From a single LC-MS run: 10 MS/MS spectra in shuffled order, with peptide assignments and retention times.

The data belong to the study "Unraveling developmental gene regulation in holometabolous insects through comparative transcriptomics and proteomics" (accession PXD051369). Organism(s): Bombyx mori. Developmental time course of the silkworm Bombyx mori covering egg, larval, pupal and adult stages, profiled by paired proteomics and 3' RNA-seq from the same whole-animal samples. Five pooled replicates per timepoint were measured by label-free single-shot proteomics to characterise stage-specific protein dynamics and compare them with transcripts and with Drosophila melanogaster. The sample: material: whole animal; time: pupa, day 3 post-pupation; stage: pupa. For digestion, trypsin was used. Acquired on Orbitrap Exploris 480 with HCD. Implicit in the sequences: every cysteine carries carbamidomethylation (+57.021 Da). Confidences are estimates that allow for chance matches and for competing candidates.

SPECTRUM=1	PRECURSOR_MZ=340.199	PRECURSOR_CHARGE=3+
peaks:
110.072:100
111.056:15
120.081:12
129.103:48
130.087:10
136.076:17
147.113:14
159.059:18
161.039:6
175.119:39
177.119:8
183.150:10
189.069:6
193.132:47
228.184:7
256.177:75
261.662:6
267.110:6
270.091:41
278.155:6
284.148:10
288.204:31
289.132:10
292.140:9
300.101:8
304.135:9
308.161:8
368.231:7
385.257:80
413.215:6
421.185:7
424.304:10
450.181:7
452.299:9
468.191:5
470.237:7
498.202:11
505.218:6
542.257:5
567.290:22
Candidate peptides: {"RVPVPGHEK": "almost certain"}
Fragment annotation:
110.072  imm H
256.177  b2
129.103  y1-18
567.290  y5
147.113  y1
120.081  b2-17^2
284.148  y5^2
130.087  y1-17
424.304  a4
452.299  b4
292.140  internal-PGH
177.119  b3^2
470.237  y4
421.185  internal-PGHE
228.184  a2
413.215  y3
RT: 21.4 min

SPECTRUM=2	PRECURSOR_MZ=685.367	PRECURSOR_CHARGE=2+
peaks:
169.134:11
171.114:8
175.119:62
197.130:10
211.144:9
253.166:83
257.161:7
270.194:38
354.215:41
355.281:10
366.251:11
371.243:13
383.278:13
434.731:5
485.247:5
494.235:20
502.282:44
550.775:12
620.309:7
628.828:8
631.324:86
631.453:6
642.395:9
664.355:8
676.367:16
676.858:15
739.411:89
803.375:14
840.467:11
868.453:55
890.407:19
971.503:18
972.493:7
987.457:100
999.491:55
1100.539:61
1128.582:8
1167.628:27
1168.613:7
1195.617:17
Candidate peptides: {"IRLPSGDEMPVR": "almost certain"}
Fragment annotation:
987.457  y9
739.411  b7
631.324  y5
253.166  b2-17
175.119  y1
1100.539  y10
999.491  b9
868.453  b8
502.282  y4
354.215  y3-17
270.194  b2
1167.628  a11
494.235  y9^2
890.407  y8
971.503  a9
1195.617  b11
676.367  prec-18^2
676.858  prec-17^2
803.375  y7
383.278  b3
371.243  y3
550.775  y10^2
366.251  b3-17
169.134  internal-PV-28
197.130  internal-PV
355.281  a3
211.144  internal-LP
628.828  y11^2
257.161  y2-17
620.309  y11-17^2
434.731  b8^2
RT: 65.4 min

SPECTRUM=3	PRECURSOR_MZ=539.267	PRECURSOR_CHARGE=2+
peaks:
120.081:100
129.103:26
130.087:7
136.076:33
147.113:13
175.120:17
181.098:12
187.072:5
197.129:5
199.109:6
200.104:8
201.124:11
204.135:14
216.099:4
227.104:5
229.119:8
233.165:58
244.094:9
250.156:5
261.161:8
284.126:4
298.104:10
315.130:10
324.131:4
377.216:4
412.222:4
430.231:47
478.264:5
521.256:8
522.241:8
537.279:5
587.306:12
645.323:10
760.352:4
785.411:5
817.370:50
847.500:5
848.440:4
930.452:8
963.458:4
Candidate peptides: {"FLGDSQPEGK": "almost certain"}
Fragment annotation:
120.081  imm F
233.165  a2
817.370  y8
430.231  y4
129.103  y1-18
204.135  y2
147.113  y1
645.323  y6
930.452  y9
261.161  b2
130.087  y1-17
199.109  internal-PE-28
227.104  internal-PE
187.072  internal-EG
412.222  y4-18
284.126  internal-PEG
216.099  internal-SQ
760.352  y7
RT: 40.9 min

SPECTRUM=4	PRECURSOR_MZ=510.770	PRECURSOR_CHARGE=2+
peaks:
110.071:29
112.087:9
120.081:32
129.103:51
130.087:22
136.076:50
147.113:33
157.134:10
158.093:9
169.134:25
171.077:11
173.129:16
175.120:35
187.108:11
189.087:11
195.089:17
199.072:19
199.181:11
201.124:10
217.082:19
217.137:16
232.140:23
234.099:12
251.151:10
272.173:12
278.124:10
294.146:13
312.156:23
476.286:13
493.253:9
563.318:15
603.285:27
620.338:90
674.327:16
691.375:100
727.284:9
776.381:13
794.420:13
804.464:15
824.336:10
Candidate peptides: {"ESIAGSSLTR": "almost certain"}
Fragment annotation:
691.375  y7
620.338  y6
175.120  y1
312.156  b3-18
199.072  b2-18
217.082  b2
563.318  y5
804.464  y8
476.286  y4
189.087  a2
158.093  y1-17
112.087  imm R-17
RT: 42.6 min

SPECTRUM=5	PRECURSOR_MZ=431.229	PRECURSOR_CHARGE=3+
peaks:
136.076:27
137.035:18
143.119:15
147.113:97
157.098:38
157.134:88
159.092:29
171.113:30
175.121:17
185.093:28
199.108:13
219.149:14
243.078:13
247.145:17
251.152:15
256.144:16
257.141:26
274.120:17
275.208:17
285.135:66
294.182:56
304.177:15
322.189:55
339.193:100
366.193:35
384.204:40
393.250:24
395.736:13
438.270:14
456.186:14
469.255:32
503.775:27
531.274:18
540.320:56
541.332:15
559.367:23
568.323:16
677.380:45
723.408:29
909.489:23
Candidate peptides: {"SPTPWGDLYKK": "almost certain"}
Fragment annotation:
147.113  y1
157.098  a2
159.092  imm W
723.408  y6
185.093  b2
503.775  y8^2
136.076  imm Y
909.489  y7
275.208  y2
438.270  y3
456.186  internal-PWGD
Probably mixed in: ALHFVFK/2 at m/z 431.25, with y2 294.182, b3 322.189, y3 393.250, b4 469.255, y4 540.320, b5 568.323, y5 677.380
RT: 63.9 min

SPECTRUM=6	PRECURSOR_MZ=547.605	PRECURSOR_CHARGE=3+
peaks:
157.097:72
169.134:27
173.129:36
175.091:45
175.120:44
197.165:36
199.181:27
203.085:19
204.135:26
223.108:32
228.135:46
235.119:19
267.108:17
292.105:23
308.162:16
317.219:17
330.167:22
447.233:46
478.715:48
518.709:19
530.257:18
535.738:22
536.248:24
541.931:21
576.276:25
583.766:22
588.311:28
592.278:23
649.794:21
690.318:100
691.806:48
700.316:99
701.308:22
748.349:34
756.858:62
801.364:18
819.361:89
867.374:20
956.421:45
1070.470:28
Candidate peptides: {"KLTDLNHENEGNTR": "almost certain"}
Fragment annotation:
690.318  y6
700.316  y12^2
819.361  y7
756.858  y13^2
478.715  y8^2
691.806  y12-17^2
447.233  y4
228.135  internal-LN
956.421  y8
175.120  y1
748.349  y13-17^2
1070.470  y9
576.276  y5
592.278  y10^2
583.766  y10-17^2
330.167  internal-LTD
535.738  y9^2
649.794  y11^2
541.931  prec-17^3
267.108  internal-HE
RT: 28.7 min

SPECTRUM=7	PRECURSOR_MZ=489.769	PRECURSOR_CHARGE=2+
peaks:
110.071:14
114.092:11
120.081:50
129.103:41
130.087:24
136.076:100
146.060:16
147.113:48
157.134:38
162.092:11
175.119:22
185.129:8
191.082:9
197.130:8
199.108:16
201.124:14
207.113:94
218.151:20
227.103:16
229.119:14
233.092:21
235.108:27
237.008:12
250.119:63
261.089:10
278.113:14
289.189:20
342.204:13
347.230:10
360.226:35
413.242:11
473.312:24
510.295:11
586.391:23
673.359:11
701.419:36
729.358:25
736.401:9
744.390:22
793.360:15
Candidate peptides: {"NYDILAAAK": "almost certain"}
Fragment annotation:
136.076  imm Y
250.119  a2
147.113  y1
129.103  y1-18
157.134  internal-LA-28
701.419  y7
360.226  y4
473.312  y5
130.087  y1-17
586.391  y6
218.151  y2
289.189  y3
278.113  b2
229.119  internal-DI
201.124  y2-17
342.204  y7-18^2
413.242  internal-DILA
261.089  b2-17
185.129  internal-LA
RT: 67.7 min

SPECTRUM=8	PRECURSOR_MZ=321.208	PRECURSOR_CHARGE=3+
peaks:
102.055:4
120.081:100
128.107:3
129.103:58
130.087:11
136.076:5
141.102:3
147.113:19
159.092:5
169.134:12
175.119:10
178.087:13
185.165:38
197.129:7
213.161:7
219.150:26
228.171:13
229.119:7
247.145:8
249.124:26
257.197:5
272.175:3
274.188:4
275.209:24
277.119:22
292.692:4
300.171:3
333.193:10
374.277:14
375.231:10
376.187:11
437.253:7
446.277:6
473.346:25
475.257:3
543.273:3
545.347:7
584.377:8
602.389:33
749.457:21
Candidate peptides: {"LVFEVVKK": "almost certain"}
Fragment annotation:
120.081  imm F
129.103  y1-18
185.165  a2
602.389  y5
219.150  internal-VF-28
249.124  internal-FE-28
473.346  y4
275.209  y2
277.119  internal-FE
749.457  y6
147.113  y1
374.277  y3
228.171  internal-VK
376.187  internal-VFE
130.087  y1-17
375.231  y6^2
247.145  internal-VF
584.377  y5-18
213.161  b2
229.119  internal-EV
257.197  y2-18
102.055  imm E
292.692  y5-18^2
475.257  internal-VFEV
RT: 57.9 min

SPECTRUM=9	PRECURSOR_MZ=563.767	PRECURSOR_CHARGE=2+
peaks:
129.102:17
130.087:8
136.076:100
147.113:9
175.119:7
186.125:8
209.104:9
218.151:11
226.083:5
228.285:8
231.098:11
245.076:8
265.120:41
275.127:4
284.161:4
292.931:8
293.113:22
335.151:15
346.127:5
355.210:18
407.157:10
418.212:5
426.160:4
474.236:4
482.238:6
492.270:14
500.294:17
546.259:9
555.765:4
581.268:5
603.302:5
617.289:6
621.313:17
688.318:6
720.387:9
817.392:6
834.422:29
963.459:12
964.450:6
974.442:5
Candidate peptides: {"YENVEHHAK": "almost certain"}
Fragment annotation:
136.076  imm Y
265.120  a2
834.422  y7
293.113  b2
355.210  y3
621.313  y5
129.102  y1-18
492.270  y4
963.459  y8
218.151  y2
407.157  b3
147.113  y1
720.387  y6
209.104  internal-HA
130.087  y1-17
817.392  y7-17
482.238  y8^2
603.302  y5-18
275.127  internal-HH
RT: 15.3 min

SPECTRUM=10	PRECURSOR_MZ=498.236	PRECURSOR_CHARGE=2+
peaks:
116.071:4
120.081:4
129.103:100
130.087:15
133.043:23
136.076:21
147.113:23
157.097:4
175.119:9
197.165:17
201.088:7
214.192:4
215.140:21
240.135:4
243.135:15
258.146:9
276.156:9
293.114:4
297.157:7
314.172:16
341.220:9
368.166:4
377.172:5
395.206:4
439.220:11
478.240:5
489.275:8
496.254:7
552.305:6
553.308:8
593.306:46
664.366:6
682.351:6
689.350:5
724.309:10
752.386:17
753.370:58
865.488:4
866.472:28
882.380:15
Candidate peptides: {"IECPTGYR": "almost certain"}
Fragment annotation:
593.306  y5
133.043  imm C(cam)
136.076  imm Y
215.140  a2
882.380  y7
243.135  b2
175.119  y1
496.254  y4
297.157  y5^2
377.172  y6^2
478.240  y4-18
395.206  y3
368.166  y6-18^2
RT: 38.1 min